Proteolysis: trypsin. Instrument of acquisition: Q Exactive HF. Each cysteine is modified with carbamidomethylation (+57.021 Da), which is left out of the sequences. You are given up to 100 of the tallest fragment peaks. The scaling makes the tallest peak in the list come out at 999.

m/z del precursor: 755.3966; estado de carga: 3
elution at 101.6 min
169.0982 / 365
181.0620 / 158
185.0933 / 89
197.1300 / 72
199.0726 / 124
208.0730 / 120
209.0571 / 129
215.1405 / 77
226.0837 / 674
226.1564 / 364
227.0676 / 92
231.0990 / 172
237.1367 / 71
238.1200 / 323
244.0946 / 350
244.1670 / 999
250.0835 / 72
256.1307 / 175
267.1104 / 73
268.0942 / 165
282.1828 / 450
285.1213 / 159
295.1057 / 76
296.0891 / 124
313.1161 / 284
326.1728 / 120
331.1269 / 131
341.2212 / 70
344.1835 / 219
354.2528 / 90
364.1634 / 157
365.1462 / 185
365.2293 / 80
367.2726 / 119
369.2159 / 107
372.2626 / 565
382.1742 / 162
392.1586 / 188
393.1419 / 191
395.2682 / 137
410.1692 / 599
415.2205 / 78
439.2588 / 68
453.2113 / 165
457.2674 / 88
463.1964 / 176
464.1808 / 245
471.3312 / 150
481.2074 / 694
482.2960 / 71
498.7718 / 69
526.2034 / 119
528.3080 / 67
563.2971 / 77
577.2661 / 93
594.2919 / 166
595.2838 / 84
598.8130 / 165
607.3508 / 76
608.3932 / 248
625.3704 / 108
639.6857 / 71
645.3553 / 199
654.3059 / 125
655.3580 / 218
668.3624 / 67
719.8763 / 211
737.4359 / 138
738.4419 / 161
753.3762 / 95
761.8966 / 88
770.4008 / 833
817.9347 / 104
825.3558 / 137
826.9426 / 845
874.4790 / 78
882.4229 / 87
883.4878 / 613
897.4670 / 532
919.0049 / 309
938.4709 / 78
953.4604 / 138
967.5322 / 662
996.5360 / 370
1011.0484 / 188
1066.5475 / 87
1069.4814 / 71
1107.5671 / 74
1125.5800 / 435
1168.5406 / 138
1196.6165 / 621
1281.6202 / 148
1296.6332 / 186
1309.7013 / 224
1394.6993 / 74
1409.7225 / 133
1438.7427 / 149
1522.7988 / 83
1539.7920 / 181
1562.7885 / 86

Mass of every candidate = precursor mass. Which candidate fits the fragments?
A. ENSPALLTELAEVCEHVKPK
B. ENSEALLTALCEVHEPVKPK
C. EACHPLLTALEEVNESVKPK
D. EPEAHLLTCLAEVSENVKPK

A, sequence ENSPALLTELAEVCEHVKPK. Matched b and y ions: 25 for A, 8 for B, 3 for C and 4 for D.

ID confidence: secure
Peak labels: 169.0982 (PA internal); 185.0933 (SP internal); 197.1300 (LT-H2O internal); 215.1405 (LT internal); 226.0837 (b2-H2O); 226.1564 (y2-H2O); 227.0676 (b2-NH3); 231.0990 (TE internal); 237.1367 (HV internal); 238.1200 (SPA-H2O internal); 244.0946 (b2); 244.1670 (y2); 256.1307 (SPA internal); 267.1104 (EH internal); 282.1828 (PAL internal); 313.1161 (b3-H2O); 326.1728 (LTE-H2O internal); 331.1269 (b3); 344.1835 (LTE internal); 354.2528 (y3-H2O); 365.2293 (HVK internal); 369.2159 (SPAL internal); 372.2626 (y3); 395.2682 (PALL internal); 410.1692 (b4-H2O); 415.2205 (TELA internal); 457.2674 (LLTE internal); 471.3312 (y4); 481.2074 (b5-H2O); 498.7718 (y8^2); 563.2971 (y9^2); 594.2919 (b6-H2O); 598.8130 (y10^2); 608.3932 (y5); 645.3553 (y17^3); 655.3580 (y11^2); 719.8763 (y12^2); 737.4359 (y6); 770.4008 (y13^2); 817.9347 (y14-H2O^2); 826.9426 (y14^2); 874.4790 (y15-H2O^2); 883.4878 (y15^2); 897.4670 (y7); 919.0049 (y16^2); 967.5322 (y17^2); 996.5360 (y8); 1011.0484 (y18^2); 1107.5671 (y9-H2O); 1125.5800 (y9); 1196.6165 (y10); 1309.7013 (y11); 1438.7427 (y12); 1539.7920 (y13)